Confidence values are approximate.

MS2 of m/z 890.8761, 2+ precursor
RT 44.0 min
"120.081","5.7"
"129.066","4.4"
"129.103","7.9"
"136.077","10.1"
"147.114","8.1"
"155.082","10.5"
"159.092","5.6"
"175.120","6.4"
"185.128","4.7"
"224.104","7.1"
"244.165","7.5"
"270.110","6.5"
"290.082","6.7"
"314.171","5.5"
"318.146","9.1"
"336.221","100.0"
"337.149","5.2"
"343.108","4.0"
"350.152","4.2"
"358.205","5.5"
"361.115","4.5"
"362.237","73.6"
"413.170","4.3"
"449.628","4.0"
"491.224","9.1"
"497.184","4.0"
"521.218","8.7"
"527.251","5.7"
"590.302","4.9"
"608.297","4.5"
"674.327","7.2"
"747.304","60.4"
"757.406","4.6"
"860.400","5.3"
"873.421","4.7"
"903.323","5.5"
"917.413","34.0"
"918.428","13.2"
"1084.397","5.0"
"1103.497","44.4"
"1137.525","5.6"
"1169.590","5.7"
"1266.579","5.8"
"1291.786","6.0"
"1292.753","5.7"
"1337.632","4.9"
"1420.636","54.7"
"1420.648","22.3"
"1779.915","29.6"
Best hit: EC[+57.0215]APGYWGLPEQ[+0.9840]GC[+57.0215]R (fairly confident, 95%)
Molecular formula: C76H109N21O25S2 | Monoisotopic mass: 1779.7345 Da | Error: +1.8 ppm | Explained intensity: 41% | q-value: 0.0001 | Protein match: Laminin subunit alpha-5 (LAMA5, O15230) | Residues: 2101-2115 | Taxon: Homo sapiens
Annotated peaks: 175.120 -> y1, 521.218 -> y4, 747.304 -> y6, 860.400 -> y7, 917.413 -> y8, 1103.497 -> y9, 1266.579 -> y10, 1420.636 -> y12, 290.082 -> b2, 361.115 -> b3, 343.108 -> b3-H2O, 497.184 -> b5-H2O, 318.146 -> int(PGY), 413.170 -> int(PEQ[+0.9840]G), 674.327 -> int(PGYWGL), 136.077 -> immonium Y, 159.092 -> immonium W

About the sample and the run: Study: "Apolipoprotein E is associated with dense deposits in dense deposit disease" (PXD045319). Taxonomy: Homo sapiens. FFPE kidney sections; glomeruli laser-microdissected, heat-extracted in Tris/zwittergent, reduced (TCEP), alkylated, trypsin/LysC digested; nanoLC C18 80-min gradient, DDA on Orbitrap Exploris 480 or Q Exactive HF. Proteins were digested with trypsin.